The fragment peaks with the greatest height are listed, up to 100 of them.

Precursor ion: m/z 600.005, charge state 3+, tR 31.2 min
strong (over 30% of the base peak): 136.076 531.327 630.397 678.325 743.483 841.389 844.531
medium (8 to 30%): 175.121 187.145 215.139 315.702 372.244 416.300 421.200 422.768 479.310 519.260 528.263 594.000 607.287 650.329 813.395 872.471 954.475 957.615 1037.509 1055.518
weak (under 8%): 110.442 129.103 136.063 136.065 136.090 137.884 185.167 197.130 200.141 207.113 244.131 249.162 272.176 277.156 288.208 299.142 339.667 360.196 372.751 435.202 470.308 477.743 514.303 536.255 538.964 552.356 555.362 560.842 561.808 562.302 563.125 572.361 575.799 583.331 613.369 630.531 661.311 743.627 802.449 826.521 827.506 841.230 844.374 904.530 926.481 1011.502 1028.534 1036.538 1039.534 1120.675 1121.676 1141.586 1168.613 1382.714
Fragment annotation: 175.121 = y1 +R, 288.208 = y2 +L, 416.300 = y3 +K, 531.327 = y4 +D, 630.397 = y5 +V, 315.702 = y5++, 743.483 = y6 +L, 372.244 = y6++, 844.531 = y7 +T, 422.768 = y7++, 957.615 = y8 +L, 479.310 = y8++, 1120.675 = y9 +Y, 560.842 = y9++, 435.202 = b3 +RYD, 536.255 = b4 +T, 607.287 = b5 +A, 678.325 = b6 +A, 339.667 = b6++, 841.389 = b7 +Y, 421.200 = b7++, 954.475 = b8 +L, 477.743 = b8++, 1055.518 = b9 +T, 528.263 = b9++, 1168.613 = b10 +L, 1382.714 = b12 +VD, 136.090 = y2-NH3++, 200.141 = y3-NH3++, 514.303 = y4-NH3, 613.369 = y5-NH3, 826.521 = y7-H2O, 827.506 = y7-NH3, 470.308 = y8-H2O++, 1037.509 = b9-H2O, 519.260 = b9-H2O++, 575.799 = b10-H2O++, 650.329 = a6, 813.395 = a7, 926.481 = a8, 594.000 = precursor-H2O+++, 187.145 = internal-LT-CO, 197.130 = internal-LT-H2O, 215.139 = internal-LT, 244.131 = internal-DK, 249.162 = internal-YL-CO, 277.156 = internal-YL, 136.076 = imm(Y), 1121.676 = y9 M+1
Peptide matches:
1. RYDTAAYLTLVDKLR (confidence 99%)
PTMs: none
Theoretical neutral mass: 1796.9785 Da
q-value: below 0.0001

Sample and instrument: Proteins were subjected to digestion with trypsin. Recorded with HCD fragmentation (instrument: Orbitrap Exploris 480).